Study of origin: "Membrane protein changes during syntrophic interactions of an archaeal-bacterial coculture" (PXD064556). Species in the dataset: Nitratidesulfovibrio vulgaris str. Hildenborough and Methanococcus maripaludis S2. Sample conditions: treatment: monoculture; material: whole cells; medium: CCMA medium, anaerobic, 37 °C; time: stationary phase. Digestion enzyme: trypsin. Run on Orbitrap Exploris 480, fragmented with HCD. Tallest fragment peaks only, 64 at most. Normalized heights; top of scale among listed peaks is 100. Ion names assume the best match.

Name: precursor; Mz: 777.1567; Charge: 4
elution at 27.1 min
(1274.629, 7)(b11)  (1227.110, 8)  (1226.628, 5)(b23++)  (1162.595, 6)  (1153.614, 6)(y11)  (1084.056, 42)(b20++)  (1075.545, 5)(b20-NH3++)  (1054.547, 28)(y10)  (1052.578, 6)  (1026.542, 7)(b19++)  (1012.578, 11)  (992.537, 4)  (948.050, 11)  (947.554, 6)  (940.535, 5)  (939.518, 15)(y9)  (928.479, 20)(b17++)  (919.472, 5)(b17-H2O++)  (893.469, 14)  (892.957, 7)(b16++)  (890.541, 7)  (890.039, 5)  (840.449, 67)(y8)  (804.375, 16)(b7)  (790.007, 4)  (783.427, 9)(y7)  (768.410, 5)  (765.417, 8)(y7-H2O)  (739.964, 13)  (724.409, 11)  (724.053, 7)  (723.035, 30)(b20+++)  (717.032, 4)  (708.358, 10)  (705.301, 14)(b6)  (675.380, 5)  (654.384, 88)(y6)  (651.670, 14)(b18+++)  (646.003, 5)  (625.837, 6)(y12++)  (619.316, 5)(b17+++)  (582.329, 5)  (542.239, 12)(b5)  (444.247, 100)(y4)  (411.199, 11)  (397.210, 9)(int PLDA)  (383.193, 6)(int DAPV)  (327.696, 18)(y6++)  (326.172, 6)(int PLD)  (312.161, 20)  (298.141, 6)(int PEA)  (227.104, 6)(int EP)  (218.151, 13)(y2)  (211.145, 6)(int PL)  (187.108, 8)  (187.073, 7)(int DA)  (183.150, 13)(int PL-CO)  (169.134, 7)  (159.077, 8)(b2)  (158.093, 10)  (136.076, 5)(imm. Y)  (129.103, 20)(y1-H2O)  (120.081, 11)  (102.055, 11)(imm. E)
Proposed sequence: TGHVM[+15.9949]YVKDQVGKPLDAPVDVGEPIPEAK
Certainty: 98%
Modifications: oxidation on M5
Molecular formula: C138H221N35O44S
Monoisotopic mass: 3104.5852 Da
Matched intensity: 75%
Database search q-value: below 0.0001
Neutral mass: 3104.598 Da
Residues the ladder does not order: T1-G2, H3-M5, K8-V11, G12-D16, P24-I25, P26-E27, A28-K29